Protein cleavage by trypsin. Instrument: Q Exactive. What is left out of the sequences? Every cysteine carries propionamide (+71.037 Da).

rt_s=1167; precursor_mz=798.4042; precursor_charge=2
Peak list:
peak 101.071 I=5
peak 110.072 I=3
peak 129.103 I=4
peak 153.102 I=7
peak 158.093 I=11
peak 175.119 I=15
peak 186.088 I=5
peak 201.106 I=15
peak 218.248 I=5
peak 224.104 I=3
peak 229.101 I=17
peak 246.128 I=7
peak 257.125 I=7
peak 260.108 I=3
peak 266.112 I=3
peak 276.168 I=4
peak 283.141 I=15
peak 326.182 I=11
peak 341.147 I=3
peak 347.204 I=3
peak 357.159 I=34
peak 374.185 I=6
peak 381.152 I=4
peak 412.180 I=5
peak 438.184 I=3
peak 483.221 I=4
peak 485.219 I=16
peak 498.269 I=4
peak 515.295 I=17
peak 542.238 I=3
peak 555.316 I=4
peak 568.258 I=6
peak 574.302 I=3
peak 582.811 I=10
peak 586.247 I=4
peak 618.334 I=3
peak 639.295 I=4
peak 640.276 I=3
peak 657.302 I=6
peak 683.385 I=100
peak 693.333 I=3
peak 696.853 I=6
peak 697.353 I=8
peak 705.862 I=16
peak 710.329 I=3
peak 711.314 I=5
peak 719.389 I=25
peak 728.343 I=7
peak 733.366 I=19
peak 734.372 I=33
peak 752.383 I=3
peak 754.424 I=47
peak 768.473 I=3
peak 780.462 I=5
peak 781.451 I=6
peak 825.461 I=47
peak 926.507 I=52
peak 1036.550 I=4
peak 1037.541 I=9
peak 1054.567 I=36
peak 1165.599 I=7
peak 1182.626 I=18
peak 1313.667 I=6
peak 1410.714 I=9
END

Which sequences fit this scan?
NAPMQQTAAPAPAATR
Certainty: 99%

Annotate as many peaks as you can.
175.119 y1 +R
276.168 y2 +T
347.204 y3 +A
515.295 y5 +PA
683.385 y7 +PA
754.424 y8 +A
825.461 y9 +A
926.507 y10 +T
1054.567 y11 +Q
1182.626 y12 +Q
1313.667 y13 +M
1410.714 y14 +P
705.862 y14²⁺
186.088 b2 +NA
283.141 b3 +P
542.238 b5 +MQ
498.269 y5-NH3
1036.550 y11-H2O
1037.541 y11-NH3
1165.599 y12-NH3
582.811 y12-H2O²⁺
696.853 y14-H2O²⁺
697.353 y14-NH3²⁺
266.112 b3-NH3
158.093 a2
201.106 internal PM-CO
229.101 internal PM
257.125 internal QQ
260.108 internal MQ
357.159 internal PMQ
485.219 internal PMQQ
657.302 internal PMQQTA
101.071 imm Q

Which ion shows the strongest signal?
At m/z 683.385 the ion is y7, which denotes the last 7 residues (PAPAATR), charge 1+.